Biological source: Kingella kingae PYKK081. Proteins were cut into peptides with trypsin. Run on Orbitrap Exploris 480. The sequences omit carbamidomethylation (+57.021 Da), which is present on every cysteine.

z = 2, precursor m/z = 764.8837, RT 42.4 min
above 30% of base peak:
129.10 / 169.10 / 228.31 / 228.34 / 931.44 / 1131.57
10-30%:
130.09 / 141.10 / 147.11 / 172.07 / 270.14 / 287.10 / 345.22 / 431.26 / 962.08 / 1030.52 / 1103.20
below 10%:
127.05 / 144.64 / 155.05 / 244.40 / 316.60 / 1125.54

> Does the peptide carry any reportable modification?
No, none to report.

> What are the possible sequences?
PATQTVANEADNGLK (prob. 99%)

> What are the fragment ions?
{"y1-H2O": 129.10, "y11": 1131.57, "y9": 931.44, "b2": 169.10, "y10": 1030.52, "y1": 147.11, "y4": 431.26, "a2": 141.10, "b3": 270.14, "y1-NH3": 130.09, "int DNG": 287.10}

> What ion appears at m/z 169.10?
Peak at m/z 169.10, assigned b2: the first 2 residues (PA), charge 1+.

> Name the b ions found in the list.
b2 and b3.

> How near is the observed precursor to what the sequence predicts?
Using the theoretical m/z of 764.8837, one obtains an error of 0.0 ppm.